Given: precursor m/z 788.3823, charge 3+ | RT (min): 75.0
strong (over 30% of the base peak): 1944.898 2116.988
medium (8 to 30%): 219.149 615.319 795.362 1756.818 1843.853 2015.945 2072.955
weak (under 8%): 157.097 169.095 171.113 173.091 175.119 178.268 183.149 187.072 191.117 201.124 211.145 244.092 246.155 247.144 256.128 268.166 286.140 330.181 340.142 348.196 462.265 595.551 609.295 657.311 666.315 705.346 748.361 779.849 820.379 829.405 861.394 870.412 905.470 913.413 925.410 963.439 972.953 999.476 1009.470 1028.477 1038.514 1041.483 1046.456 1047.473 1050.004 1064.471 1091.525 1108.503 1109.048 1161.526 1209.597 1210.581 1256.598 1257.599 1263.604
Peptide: FVTATSPASLTSSGESLNESTVR, carrying a sodium ion in place of a proton (+21.982 Da) at an undetermined site
Conf.: 40%
Next best: anything else (prob. 60%)
Measured neutral mass: 2362.125 Da
Identified fragments: 175.119 -> y(1) +R; 462.265 -> y(4) +STV; 705.346 -> y(6) +NE; 905.470 -> y(8) +SL; 1756.818 -> y(17); 1843.853 -> y(18) +S; 1944.898 -> y(19) +T; 972.953 -> y(19)^2; 2015.945 -> y(20) +A; 2116.988 -> y(21) +T; 247.144 -> b(2) +FV; 348.196 -> b(3) +T; 870.412 -> y(17)-NH3^2; 913.413 -> y(18)-H2O^2; 999.476 -> y(20)-H2O^2; 1050.004 -> y(21)-H2O^2; 330.181 -> b(3)-H2O; 2072.955 -> b(21)-NH3; 219.149 -> a(2); 169.095 -> internal-PA; 173.091 -> internal-TA; 201.124 -> internal-VT; 244.092 -> internal-NE; 256.128 -> internal-SPA; 286.140 -> internal-TSP

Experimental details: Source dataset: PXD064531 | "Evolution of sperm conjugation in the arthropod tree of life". Sample conditions: organism: Cuerna striata; material: spermatostyles (pooled from several males); extract: SDS-PAGE gel slice, in-gel tryptic digest; fraction: gel slice 3. Proteins were cut into peptides with trypsin. Tandem mass spectra were obtained on Orbitrap Fusion Lumos.